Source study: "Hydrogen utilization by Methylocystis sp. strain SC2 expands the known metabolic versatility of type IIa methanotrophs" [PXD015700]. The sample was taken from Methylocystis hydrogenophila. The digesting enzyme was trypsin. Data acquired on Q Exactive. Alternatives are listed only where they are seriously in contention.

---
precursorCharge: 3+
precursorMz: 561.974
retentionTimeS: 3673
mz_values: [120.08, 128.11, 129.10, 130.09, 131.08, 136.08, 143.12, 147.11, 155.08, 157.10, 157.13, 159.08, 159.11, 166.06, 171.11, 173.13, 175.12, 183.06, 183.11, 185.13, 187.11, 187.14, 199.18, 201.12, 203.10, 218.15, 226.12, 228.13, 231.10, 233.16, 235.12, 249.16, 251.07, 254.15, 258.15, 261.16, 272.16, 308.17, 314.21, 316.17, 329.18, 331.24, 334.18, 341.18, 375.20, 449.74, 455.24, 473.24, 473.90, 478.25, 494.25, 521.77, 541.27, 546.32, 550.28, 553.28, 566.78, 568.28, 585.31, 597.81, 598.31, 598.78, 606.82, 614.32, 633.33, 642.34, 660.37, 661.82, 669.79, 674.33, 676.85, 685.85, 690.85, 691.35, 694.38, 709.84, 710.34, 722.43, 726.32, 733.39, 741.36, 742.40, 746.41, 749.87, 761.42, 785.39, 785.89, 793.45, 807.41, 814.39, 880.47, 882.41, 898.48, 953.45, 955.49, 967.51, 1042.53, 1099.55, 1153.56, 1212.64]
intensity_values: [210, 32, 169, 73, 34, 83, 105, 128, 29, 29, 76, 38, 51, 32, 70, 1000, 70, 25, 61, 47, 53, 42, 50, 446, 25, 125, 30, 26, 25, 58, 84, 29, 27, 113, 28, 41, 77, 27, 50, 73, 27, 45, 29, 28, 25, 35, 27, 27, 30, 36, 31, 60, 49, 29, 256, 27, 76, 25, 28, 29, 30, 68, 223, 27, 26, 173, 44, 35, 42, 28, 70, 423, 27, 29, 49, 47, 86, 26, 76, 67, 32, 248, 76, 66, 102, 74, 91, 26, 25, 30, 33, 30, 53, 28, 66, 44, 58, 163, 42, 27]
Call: SLLSALGSGHTNSQLAK (confidence 99%)
Modifications: none
Calculated monoisotopic mass: 1682.8951 Da
Matched intensity: 65%
Bonds covered: 14 of 16
Observed mass: 1682.900 Da
Residues whose order the peaks leave open: S1-L2, S13-Q14
Interpreted peaks:
147.11	y1
218.15	y2
331.24	y3
546.32	y5
660.37	y6
761.42	y7
898.48	y8
449.74	y8++
955.49	y9
478.25	y9++
1042.53	y10
521.77	y10++
1099.55	y11
550.28	y11++
1212.64	y12
606.82	y12++
642.34	y13++
685.85	y14++
742.40	y15++
201.12	b2
314.21	b3
129.10	y1-H2O
130.09	y1-NH3
880.47	y8-H2O
541.27	y11-H2O++
597.81	y12-H2O++
598.31	y12-NH3++
676.85	y14-H2O++
733.39	y15-H2O++
183.11	b2-H2O
173.13	a2
131.08	internal SA-CO
143.12	internal LG-CO
157.13	internal AL-CO
159.08	internal SA
171.11	internal LG
185.13	internal AL
254.15	internal LSA-H2O
258.15	internal LGS
272.16	internal LSA
329.18	internal SQL